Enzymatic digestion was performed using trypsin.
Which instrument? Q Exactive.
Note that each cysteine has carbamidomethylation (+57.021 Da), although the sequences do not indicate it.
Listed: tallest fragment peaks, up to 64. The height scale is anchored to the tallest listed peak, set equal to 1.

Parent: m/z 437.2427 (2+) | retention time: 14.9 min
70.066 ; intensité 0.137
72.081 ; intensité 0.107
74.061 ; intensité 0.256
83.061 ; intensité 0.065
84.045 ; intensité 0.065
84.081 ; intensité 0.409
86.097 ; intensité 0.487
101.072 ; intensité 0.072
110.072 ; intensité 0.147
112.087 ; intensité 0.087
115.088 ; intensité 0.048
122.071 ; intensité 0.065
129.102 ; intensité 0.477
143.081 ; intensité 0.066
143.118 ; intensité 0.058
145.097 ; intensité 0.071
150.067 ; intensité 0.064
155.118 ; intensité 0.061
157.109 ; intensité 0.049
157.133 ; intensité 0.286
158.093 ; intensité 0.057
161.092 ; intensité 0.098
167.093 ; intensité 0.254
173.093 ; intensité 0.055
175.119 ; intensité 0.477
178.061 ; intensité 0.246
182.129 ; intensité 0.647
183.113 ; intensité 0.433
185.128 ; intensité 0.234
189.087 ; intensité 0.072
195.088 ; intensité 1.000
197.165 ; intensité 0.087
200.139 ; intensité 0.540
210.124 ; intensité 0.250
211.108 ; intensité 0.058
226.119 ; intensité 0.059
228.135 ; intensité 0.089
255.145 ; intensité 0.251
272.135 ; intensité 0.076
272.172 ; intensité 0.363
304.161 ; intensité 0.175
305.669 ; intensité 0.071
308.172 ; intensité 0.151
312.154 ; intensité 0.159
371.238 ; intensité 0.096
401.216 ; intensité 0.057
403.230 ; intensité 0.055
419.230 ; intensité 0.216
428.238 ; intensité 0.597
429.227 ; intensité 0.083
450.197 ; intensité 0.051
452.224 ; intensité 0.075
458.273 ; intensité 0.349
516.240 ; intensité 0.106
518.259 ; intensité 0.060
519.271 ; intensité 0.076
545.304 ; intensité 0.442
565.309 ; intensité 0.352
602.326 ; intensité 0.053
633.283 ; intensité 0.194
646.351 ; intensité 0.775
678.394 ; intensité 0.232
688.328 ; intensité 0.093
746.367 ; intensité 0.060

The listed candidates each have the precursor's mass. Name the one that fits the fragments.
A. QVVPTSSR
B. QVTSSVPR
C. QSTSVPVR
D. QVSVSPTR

B, which is QVTSSVPR. Number of matched b and y ions: 3 for A, 7 for B, 2 for C and 3 for D.

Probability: 99%
Peak labels:
y1 +R: 175.119
y2 +P: 272.172
y3 +V: 371.238
y4 +S: 458.273
y5 +S: 545.304
y6 +T: 646.351
b2 +QV: 228.135
y1-18: 157.109
y1-17: 158.093
y2-17: 255.145
b2-18: 210.124
b2-17: 211.108
b3-17: 312.154
a1: 101.072
a2: 200.139
parent-18(2+): 428.238
imm(P): 70.066
imm(V): 72.081
imm(T): 74.061
imm(Q-17): 84.045
imm(R-17): 112.087
Probably co-isolated: GHILYNR/2 at m/z 436.74, with b2 195.088, b3 308.172, y3 452.224, y4 565.309, y5 678.394